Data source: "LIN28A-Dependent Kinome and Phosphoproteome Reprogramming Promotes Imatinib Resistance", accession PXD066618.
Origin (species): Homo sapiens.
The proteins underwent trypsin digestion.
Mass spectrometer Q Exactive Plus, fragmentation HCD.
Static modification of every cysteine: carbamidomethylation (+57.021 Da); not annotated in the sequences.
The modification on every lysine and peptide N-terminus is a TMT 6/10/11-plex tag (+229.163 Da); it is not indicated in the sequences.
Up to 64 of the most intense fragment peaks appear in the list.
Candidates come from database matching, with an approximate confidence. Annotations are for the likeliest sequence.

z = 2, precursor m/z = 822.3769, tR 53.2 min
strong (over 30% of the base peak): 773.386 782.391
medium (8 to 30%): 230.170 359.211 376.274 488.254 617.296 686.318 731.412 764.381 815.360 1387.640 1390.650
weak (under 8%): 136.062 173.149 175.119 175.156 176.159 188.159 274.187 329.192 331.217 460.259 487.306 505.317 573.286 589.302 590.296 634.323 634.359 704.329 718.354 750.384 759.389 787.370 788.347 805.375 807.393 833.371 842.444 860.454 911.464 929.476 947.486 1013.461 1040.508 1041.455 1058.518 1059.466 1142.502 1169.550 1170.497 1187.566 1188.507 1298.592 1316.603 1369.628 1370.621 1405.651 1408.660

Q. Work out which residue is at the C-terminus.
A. That is lysine (K).

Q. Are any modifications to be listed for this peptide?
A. Yes, phosphorylation on S4.

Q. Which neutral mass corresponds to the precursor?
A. It is 1642.739 Da, since (m/z − 1.00728) × 2 gives that value.

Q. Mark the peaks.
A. 230.170 = intact tag | 331.217 = a1 | 359.211 = b1 | 376.274 = y1 | 460.259 = a2 | 487.306 = y2-H2O | 488.254 = b2 | 505.317 = y2 | 589.302 = a3 | 617.296 = b3 | 634.359 = y3 | 686.318 = b4-H3PO4 | 731.412 = y4 | 773.386 = parent-H3PO4++ | 815.360 = b5-H3PO4 | 842.444 = y5-H2O | 860.454 = y5 | 929.476 = y6-H3PO4 | 1041.455 = b7-H3PO4 | 1058.518 = y7-H3PO4 | 1170.497 = b8-H3PO4 | 1187.566 = y8-H3PO4

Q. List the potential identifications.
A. EEES(+79.97)EPEEK
Estimated confidence: confident, 99%
Lower-ranked matches: -

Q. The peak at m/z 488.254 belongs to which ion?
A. That's b2 at m/z 488.254, in other words the first 2 residues (EE), charge 1+.

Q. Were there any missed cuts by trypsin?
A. Count: 0.

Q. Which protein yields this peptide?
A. Calmegin (CLGN, O14967), residues 551 to 559.